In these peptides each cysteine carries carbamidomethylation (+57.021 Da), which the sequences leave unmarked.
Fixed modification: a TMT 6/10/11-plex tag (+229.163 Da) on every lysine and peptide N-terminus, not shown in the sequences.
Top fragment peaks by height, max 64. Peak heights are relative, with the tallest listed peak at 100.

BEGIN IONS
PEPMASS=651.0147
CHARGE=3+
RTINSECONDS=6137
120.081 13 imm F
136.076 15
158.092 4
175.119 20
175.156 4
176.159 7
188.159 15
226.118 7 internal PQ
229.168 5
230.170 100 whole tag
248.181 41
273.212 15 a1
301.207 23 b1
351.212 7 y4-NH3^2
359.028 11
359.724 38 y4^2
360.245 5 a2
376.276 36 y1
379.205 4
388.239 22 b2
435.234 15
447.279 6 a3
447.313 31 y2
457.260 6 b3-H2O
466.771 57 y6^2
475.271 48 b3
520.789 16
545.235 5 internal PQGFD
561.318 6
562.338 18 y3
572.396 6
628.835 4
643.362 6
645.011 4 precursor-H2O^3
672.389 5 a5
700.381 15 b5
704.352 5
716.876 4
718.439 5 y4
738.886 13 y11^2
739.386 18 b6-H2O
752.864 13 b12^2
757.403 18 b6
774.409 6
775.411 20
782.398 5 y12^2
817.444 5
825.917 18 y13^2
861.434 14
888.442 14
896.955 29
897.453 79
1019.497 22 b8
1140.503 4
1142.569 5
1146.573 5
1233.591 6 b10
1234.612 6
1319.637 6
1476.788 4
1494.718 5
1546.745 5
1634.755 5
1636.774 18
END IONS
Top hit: ASSPQGFDVDRDAK
Chance of being right: 99%
Chemical formula: C78[13C]8H137N21[15N]2O28
Monoisotopic mass: 1950.0212 Da
Precursor mass error: +0.5 ppm
Intensity explained: 58%
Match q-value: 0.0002
Species: Homo sapiens
Order taken from the database: P4-Q5, F7-D8, V9-D10

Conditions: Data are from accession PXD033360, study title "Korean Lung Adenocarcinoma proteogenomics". Organism: Homo sapiens. Recorded for this sample: material: lung tissue; clinical group: never-smoker lung adenocarcinoma without EGFR or ALK alteration; extract: tryptic peptides, high-pH reversed-phase fraction, global proteome; fraction: 4. Protein cleavage by trypsin. How were the spectra acquired? On Q Exactive, using HCD.